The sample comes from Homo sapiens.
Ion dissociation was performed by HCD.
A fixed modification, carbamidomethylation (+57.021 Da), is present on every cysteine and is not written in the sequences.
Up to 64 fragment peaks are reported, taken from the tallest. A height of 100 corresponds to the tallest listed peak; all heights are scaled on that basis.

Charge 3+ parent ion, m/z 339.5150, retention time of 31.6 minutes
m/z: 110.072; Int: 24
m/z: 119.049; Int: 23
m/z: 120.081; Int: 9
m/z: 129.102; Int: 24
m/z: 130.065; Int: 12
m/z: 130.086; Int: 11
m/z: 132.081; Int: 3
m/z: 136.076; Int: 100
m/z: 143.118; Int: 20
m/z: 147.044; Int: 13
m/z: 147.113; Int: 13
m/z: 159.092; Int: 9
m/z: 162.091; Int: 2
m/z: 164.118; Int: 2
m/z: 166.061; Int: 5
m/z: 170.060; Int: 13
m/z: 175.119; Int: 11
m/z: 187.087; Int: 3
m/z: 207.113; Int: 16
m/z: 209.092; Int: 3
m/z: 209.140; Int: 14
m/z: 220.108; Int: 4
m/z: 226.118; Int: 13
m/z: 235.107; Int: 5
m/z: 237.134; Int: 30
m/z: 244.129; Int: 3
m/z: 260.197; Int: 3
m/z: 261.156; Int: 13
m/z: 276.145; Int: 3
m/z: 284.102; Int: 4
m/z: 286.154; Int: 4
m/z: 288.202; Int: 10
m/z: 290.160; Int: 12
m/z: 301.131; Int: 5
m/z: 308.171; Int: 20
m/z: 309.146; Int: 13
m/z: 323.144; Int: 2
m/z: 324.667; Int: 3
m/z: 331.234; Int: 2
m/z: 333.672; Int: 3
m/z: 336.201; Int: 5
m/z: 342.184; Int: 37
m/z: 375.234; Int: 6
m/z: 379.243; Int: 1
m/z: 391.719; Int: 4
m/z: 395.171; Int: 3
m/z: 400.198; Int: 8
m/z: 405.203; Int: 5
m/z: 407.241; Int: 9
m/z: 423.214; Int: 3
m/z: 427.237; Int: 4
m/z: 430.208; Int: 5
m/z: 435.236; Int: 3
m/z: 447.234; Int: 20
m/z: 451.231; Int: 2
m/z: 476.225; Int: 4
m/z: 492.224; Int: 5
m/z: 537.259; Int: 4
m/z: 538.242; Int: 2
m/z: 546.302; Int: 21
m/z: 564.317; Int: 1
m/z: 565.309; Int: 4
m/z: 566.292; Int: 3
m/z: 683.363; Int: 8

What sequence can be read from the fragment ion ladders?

The 3+ precursor ion, m/z 339.5150, has neutral mass 1015.523 Da.

y ladder, starting at 19.018 for water plus a proton, read from the C-terminus:
y1 147.113: +128.095 = K
y2 261.156: +114.043 = N
y3 447.234: +186.078 = W
y4 546.302: +99.068 = V
y5 683.363: +137.061 = H
End of the y ladder to MH+: 333.17 = a gap that fits F + W (order open)

Sequence with mass gaps: <gap 333.17>HVWNK.

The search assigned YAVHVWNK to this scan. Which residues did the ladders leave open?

333.17 Da is YAV, whose residues add up to 333.169.
Peptide mass: 1015.524 Da (calculated).

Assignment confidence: 99%
Assignments: 110.072 -> H immonium, 129.102 -> y1-H2O, 130.086 -> y1-NH3, 136.076 -> Y immonium, 147.113 -> y1, 159.092 -> W immonium, 207.113 -> a2, 209.140 -> VH-CO internal, 235.107 -> b2, 237.134 -> VH internal, 244.129 -> y2-NH3, 261.156 -> y2, 286.154 -> VW internal, 301.131 -> WN internal, 308.171 -> AVH internal, 333.672 -> y5-NH3^2, 336.201 -> VHV internal, 342.184 -> y5^2, 391.719 -> y6^2, 400.198 -> VWN internal, 407.241 -> AVHV internal, 423.214 -> HVW internal, 427.237 -> y7^2, 430.208 -> y3-NH3, 447.234 -> y3, 537.259 -> HVWN internal, 546.302 -> y4, 683.363 -> y5